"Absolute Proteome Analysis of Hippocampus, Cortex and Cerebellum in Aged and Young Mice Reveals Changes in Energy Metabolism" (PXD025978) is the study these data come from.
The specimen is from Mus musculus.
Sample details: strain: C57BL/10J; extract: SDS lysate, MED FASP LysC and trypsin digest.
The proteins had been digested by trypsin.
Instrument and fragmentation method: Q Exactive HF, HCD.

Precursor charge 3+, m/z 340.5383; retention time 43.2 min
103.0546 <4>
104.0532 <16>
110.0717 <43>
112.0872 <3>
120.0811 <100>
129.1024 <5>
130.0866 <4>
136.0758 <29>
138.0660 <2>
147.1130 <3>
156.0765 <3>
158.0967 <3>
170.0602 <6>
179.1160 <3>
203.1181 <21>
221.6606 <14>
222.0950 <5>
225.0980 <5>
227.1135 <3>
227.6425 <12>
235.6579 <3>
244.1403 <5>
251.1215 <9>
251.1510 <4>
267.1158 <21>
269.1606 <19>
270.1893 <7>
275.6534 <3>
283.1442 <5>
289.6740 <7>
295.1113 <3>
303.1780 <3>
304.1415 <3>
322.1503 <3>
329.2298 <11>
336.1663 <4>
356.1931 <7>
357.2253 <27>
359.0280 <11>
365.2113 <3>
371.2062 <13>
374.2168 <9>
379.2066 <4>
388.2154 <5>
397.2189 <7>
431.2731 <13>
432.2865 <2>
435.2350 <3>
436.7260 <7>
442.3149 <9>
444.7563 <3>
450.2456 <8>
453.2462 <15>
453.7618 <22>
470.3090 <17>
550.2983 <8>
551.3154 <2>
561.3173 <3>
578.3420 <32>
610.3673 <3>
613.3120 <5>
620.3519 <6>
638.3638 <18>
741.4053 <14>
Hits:
1. LSRLPPSHL | 99%
Mods: none | Precursor error: +0.7 ppm | Matched intensity: 31% | Source protein: D-amino-acid oxidase (Dao, P18894) | Protein positions: 337-345 | Species: Mus musculus
Peak identities:
269.1606 y(2)
356.1931 y(3)
453.2462 y(4)
550.2983 y(5)
275.6534 y(5)++
453.7618 y(8)++
357.2253 b(3)
179.1160 b(3)++
470.3090 b(4)
235.6579 b(4)++
444.7563 b(8)++
251.1510 y(2)-H2O
435.2350 y(4)-H2O
329.2298 a(3)
442.3149 a(4)
304.1415 internal PSH-H2O
322.1503 internal PSH
110.0717 imm H
112.0872 imm R-NH3